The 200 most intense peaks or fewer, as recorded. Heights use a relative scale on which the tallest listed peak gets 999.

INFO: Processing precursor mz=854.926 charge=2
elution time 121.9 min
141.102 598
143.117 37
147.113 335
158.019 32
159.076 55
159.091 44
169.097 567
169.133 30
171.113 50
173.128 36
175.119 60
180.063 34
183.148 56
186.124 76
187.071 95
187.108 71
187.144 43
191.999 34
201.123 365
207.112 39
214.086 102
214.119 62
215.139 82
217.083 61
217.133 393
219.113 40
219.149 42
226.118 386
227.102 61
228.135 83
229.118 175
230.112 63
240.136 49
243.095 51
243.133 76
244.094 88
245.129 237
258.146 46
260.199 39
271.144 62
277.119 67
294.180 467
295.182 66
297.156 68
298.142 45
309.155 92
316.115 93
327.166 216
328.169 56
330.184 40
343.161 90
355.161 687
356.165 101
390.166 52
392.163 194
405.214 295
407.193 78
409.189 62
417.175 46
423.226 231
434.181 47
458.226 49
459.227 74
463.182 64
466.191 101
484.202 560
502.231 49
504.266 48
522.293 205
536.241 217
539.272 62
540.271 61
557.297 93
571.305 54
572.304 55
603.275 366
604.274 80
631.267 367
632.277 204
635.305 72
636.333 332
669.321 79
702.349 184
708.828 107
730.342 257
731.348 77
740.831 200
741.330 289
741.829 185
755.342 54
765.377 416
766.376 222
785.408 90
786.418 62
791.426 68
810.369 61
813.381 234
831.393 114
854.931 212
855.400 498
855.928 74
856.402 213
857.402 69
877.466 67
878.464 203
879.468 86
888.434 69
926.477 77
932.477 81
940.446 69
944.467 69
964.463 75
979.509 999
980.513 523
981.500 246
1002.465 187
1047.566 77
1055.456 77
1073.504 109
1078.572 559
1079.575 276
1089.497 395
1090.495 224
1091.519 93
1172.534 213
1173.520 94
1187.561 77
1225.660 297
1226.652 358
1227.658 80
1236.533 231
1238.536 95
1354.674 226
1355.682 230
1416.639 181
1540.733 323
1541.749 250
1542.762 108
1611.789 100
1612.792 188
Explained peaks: y1 +K = 147.113, y2 +F = 294.180, y3 +E = 423.226, y4 +V = 522.293, y5 +N = 636.333, y6 +E = 765.377, y7 +I = 878.464, y8 +T = 979.509, y9 +V = 1078.572, y10 +F = 1225.660, y11 +E = 1354.674, y13 +GE = 1540.733, y14 +A = 1611.789, b2 +PA = 169.097, b3 +G = 226.118, b4 +E = 355.161, b5 +E = 484.202, b6 +F = 631.267, b7 +V = 730.342, b8 +T = 831.393, b9 +I = 944.467, b10 +E = 1073.504, b11 +N = 1187.561, y3-H2O = 405.214, b5-H2O = 466.191, b8-H2O = 813.381, b9-H2O = 926.477, a2 = 141.102, a4 = 327.166, a6 = 603.275, a7 = 702.349, internal-GE-CO = 159.076, internal-VT-CO = 173.128, internal-NV-CO = 186.124, internal-GE = 187.071, internal-TI-CO = 187.144, internal-VT = 201.123, internal-NV = 214.119, internal-TI = 215.139, internal-VE = 229.118, internal-IE = 243.133, internal-EN = 244.094, internal-EF = 277.119, internal-GEE = 316.115, internal-ENV = 343.161, internal-TIEN = 458.226, internal-GEEF = 463.182, y2 isotope = 295.182, a4 isotope = 328.169, b4 isotope = 356.165, a6 isotope = 604.274, b7 isotope = 731.348, y6 isotope = 766.376, y7 isotope = 879.468, y8 isotope = 980.513, y9 isotope = 1079.575, y10 isotope = 1226.652, y10 2nd isotope = 1227.658, y11 isotope = 1355.682, y13 isotope = 1541.749, y13 2nd isotope = 1542.762, y14 isotope = 1612.792
Candidates, best first:
  PAGEEFVTIENVEFK - almost certain
Chemical formula: C78H117N17O26; Monoisotopic mass: 1707.8356 Da; Intensity explained: 63%; Bond coverage: 14 of 14; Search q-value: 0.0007; Protein: Transcription elongation factor GreB (greB, Q6MNW1); Protein's organism: Bdellovibrio bacteriovorus; Observed mass: 1707.837 Da; Residues whose order the peaks leave open: none

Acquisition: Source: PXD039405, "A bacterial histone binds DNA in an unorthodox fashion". Sample details: organism: Bdellovibrio bacteriovorus; material: cells; extract: whole cell extract; method: Q Exactive, HCD, 120 min gradient. The digesting enzyme was trypsin. The peptide ions were fragmented by HCD.